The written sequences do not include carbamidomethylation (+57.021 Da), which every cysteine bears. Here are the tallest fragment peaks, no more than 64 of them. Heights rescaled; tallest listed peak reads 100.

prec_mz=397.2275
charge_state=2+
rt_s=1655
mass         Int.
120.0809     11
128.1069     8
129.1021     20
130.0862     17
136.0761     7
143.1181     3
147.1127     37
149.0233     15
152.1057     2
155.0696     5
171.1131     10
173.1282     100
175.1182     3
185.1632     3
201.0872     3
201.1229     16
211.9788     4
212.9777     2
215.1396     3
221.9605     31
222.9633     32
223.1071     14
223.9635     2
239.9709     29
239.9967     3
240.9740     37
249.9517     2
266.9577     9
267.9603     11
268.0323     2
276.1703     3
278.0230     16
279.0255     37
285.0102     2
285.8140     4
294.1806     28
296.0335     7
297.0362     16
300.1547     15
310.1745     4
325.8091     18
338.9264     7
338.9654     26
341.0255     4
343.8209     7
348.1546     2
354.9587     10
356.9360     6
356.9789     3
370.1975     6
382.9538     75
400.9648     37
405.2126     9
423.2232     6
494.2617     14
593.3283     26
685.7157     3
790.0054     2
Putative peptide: SIVAEFK (very strong)
Monoisotopic mass: 792.4382 Da | Error: +2.9 ppm | Matched intensity: 36% | Bond coverage: 5 of 6 | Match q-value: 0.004
Peak identities: 173.1282 (a2), 147.1127 (y1), 294.1806 (y2), 593.3283 (y5), 129.1021 (y1-H2O), 130.0862 (y1-NH3), 201.1229 (b2), 300.1547 (int(VAE)), 494.2617 (y4), 120.0809 (F immonium), 405.2126 (y3-H2O), 423.2232 (y3), 276.1703 (y2-H2O), 348.1546 (int(AEF))

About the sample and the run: Proteolysis was carried out with trypsin. Fragmentation was carried out by HCD, with Q Exactive as the instrument.